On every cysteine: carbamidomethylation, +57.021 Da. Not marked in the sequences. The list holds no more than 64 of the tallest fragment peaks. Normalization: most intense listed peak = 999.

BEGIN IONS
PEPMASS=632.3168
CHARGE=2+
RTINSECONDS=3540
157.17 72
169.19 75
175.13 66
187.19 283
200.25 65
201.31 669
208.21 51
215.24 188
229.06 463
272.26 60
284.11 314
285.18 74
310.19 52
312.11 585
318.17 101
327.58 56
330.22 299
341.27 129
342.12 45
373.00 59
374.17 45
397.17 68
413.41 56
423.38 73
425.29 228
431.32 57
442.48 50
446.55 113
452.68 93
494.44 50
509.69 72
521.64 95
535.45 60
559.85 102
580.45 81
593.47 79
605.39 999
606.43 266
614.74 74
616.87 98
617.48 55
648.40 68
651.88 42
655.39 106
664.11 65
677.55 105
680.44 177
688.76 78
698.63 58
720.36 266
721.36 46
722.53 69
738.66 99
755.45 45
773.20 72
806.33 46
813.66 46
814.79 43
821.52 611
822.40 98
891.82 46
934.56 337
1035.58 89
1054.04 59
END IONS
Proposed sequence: DLTITDPTMTR
Estimated confidence: 99%
Mods: none
Elemental formula: C52H90N14O20S
Monoisotopic mass: 1262.6177 Da
Precursor mass error: +1.1 ppm
Intensity explained: 55%
Bond coverage: 6 of 10
Measured neutral mass: 1262.619 Da
Order not shown by the fragments: D1-L2, P7-T10
Assignments:
157.17	y1-H2O
175.13	y1
201.31	a2
229.06	b2
312.11	b3-H2O
330.22	b3
425.29	b4-H2O
605.39	y5
606.43	y5 M+1
720.36	y6
721.36	y6 M+1
821.52	y7
822.40	y7 M+1
934.56	y8
1035.58	y9

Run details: The biological source of the sample is Methylorubrum extorquens PA1. The study examines how rare-earth elements such as La3+ regulate methanol dehydrogenases and other proteins in the phyllosphere bacterium Methylobacterium extorquens PA1. Proteomes of bacteria recovered from Arabidopsis thaliana leaves (in planta) were compared with those of bacteria grown on plates, and La3+-regulated proteins were identified in defined media. Sample details: strain: PA1; material: bacterial cells. Enzyme used for proteolysis: trypsin. Precursors were fragmented using HCD; instrument: Orbitrap Fusion. Fragment m/z values are accurate only to about 0.5.